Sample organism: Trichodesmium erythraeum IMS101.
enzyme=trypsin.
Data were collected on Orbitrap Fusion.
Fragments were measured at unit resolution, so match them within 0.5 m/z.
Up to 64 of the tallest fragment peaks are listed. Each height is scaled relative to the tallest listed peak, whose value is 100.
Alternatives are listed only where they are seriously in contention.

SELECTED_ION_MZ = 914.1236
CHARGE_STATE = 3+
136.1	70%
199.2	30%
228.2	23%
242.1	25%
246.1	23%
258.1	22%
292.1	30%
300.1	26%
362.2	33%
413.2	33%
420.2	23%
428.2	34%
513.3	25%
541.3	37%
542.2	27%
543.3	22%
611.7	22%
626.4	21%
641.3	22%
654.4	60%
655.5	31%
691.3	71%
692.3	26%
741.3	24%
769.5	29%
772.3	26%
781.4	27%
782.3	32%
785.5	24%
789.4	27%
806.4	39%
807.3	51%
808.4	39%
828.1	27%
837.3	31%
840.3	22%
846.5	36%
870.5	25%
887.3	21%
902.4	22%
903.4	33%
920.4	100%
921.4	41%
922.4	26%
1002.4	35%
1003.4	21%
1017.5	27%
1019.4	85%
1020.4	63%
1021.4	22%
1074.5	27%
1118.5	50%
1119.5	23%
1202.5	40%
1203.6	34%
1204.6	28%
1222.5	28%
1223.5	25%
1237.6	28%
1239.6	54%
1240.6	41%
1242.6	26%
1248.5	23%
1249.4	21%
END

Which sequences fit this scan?
KLWLIDTFGQYQEVVNDSNQNTK - confident

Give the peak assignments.
136.1: immonium Y
242.1: b(2)
362.2: y(3)
428.2: b(3)
513.3: a(4)
541.3: b(4)
626.4: a(5)
654.4: b(5)
655.5: b(5)+i
691.3: y(6)
692.3: y(6)+i
769.5: b(6)
789.4: y(7)-NH3
806.4: y(7)
870.5: b(7)
903.4: y(8)-NH3
920.4: y(8)
921.4: y(8)+i
1017.5: b(8)
1019.4: y(9)
1020.4: y(9)+i
1074.5: b(9)
1118.5: y(10)
1119.5: y(10)+i
1202.5: b(10)
1203.6: b(10)+i

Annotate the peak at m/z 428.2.
That peak, m/z 428.2, is b(3): the first 3 residues (KLW), charge 1+.

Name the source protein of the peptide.
Uncharacterized protein (Tery_1093, Q116W5), residues 911 to 933.

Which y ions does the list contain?
y3, y6, y7, y8, y9 and y10.

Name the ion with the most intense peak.
m/z: 920.4 | Ion: y(8) | Description: the last 8 residues (NDSNQNTK), charge 1+